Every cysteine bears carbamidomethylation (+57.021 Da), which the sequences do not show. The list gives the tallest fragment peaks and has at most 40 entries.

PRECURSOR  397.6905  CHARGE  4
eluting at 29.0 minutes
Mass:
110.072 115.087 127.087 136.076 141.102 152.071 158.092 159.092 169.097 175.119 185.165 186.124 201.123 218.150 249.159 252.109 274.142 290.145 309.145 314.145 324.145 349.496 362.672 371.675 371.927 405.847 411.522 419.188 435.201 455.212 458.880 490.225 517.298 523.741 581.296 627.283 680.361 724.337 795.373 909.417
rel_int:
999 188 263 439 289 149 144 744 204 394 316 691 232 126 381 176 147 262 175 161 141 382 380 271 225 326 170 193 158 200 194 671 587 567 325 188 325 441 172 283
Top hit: NVAAWHNAPHAEDR
Chance of being right: 99%
Formula: C68H98N24O21
Calculated mass: 1586.7338 Da
Mass error: -0.6 ppm
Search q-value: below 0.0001
Residues whose order the peaks leave open: N1-V2
Annotation: [(175.119, "y1"), (290.145, "y2"), (419.188, "y3"), (490.225, "y4"), (627.283, "y5"), (314.145, "y5++"), (724.337, "y6"), (362.672, "y6++"), (795.373, "y7"), (909.417, "y8"), (455.212, "y8++"), (523.741, "y9++"), (349.496, "y9+++"), (411.522, "y10+++"), (435.201, "y11+++"), (458.880, "y12+++"), (158.092, "y1-NH3"), (186.124, "a2"), (141.102, "internal AP-CO"), (169.097, "internal AP"), (252.109, "internal HN"), (324.145, "internal WH"), (110.072, "immonium H"), (159.092, "immonium W")]

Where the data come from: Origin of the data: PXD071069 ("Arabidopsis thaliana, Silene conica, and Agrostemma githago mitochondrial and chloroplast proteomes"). Sample conditions: organism: Arabidopsis thaliana; strain: Col-0; material: purified chloroplasts from rosette leaves; time: about 9 weeks after sowing; medium: potting mix, short day (10 h light); extract: PreOmics iST lysis, S-trap tryptic digest. Proteins were cut into peptides with trypsin. Spectra were recorded on Q Exactive HF using HCD fragmentation.